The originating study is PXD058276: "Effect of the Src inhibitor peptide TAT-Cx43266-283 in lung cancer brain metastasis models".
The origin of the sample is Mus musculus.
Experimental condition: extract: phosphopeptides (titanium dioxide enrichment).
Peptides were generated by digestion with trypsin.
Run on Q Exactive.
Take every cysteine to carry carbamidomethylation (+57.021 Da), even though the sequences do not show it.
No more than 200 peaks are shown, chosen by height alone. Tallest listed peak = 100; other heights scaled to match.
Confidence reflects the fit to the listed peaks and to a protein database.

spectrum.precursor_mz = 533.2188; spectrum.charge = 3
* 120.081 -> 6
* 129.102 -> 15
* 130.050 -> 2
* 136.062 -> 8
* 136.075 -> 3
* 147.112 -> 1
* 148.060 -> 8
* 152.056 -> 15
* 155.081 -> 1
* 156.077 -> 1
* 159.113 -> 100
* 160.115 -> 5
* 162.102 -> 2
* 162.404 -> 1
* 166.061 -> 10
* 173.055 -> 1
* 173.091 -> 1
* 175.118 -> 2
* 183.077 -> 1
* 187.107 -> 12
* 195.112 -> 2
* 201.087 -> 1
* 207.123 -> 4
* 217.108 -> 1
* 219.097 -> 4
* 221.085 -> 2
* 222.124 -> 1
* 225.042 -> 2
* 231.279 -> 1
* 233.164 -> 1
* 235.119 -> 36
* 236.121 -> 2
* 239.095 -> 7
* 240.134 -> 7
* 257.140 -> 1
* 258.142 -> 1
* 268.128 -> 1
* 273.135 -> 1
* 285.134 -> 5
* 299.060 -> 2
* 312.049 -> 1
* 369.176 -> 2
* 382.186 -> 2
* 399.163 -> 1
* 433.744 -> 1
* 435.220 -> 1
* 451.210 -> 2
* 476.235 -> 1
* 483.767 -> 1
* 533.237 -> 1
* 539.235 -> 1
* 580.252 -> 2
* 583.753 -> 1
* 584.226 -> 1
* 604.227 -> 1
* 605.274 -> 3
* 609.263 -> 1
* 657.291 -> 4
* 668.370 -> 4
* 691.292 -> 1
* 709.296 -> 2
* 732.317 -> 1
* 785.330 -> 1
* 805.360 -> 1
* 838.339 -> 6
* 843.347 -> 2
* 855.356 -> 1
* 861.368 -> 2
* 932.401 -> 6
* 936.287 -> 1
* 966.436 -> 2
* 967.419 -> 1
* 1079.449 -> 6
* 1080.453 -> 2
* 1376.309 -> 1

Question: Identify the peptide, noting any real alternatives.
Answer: SVPHFS(ph)EEEKEAE, 99%

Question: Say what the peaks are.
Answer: y(1) 148.060; y(2) 219.097; y(4) 476.235; y(5) 605.274; b(2) 187.107; y(1)-18 130.050; y(2)-18 201.087; y(9)-98 1079.449; a(2) 159.113; int. PH-28 207.123; int. PH 235.119; int. HF-28 257.140; int. HF 285.134; int. PHF 382.186; imm. F 120.081; a(2)+i 160.115; int. PH+i 236.121; y(9)-98+i 1080.453

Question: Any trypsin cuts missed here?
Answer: 1; cleavage was missed after K10.

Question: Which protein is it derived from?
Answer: Neuroendocrine protein 7B2 (Scg5, P12961), residues 200 to 212.

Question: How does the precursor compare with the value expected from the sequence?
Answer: theoretical_mz=533.2188; error=0.0 ppm.

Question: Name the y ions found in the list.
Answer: y1, y2, y4 and y5.